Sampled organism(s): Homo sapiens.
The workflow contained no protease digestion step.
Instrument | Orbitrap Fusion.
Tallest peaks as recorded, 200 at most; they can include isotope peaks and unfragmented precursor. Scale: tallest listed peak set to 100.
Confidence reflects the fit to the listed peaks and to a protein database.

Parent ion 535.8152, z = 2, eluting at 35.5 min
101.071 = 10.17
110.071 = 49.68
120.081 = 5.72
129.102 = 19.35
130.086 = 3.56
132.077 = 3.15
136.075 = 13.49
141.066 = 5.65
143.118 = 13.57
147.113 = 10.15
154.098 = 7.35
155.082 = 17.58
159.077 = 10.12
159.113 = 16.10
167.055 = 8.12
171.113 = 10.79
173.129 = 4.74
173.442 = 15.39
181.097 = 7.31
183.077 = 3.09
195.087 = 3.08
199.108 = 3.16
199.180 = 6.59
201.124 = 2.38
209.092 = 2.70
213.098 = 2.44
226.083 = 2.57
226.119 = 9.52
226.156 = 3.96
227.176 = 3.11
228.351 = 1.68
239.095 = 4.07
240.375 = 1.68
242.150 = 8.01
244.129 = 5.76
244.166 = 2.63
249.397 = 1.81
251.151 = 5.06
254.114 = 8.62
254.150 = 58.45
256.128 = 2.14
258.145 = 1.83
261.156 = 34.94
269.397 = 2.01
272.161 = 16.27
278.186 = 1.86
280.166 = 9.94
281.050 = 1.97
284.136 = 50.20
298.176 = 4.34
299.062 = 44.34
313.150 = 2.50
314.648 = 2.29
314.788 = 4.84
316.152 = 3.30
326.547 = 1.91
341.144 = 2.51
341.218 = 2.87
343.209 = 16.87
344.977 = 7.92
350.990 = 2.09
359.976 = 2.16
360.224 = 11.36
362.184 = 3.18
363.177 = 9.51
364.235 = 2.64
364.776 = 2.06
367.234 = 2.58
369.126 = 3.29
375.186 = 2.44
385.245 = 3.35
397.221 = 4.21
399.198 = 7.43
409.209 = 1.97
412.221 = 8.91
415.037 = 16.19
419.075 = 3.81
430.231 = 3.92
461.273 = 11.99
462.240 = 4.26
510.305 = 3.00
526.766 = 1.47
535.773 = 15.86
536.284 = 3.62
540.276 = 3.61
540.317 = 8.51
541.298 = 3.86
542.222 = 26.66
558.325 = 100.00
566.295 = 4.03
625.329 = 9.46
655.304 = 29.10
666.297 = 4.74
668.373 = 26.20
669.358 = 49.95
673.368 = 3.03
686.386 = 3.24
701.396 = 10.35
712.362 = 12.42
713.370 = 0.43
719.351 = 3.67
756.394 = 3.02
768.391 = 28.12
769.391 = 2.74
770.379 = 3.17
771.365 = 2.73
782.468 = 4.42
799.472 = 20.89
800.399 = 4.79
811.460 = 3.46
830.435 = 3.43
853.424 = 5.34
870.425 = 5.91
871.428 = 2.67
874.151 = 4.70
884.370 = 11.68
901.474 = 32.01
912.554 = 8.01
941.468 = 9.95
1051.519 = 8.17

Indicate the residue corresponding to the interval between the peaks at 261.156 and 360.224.
The spacing comes out at 99.068. That corresponds to valine (V), residue mass 99.068.

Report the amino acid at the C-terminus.
Residue: lysine (K).

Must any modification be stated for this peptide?
Modifications to report: none.

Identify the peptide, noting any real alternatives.
#1 GTLLQPTVNK	almost certain, 99%

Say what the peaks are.
147.113 y(1), 261.156 y(2), 360.224 y(3), 461.273 y(4), 558.325 y(5), 686.386 y(6), 799.472 y(7), 912.554 y(8), 159.077 b(2), 272.161 b(3), 385.245 b(4), 129.102 y(1)-H2O, 130.086 y(1)-NH3, 244.129 y(2)-NH3, 540.317 y(5)-H2O, 541.298 y(5)-NH3, 668.373 y(6)-H2O, 669.358 y(6)-NH3, 141.066 b(2)-H2O, 254.150 b(3)-H2O, 367.234 b(4)-H2O, 244.166 a(3), 280.166 internal-PTV-H2O, 298.176 internal-PTV, 412.221 internal-PTVN, 101.071 imm Q

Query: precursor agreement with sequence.
Error in ppm: +2.5 (calculated m/z 535.8139).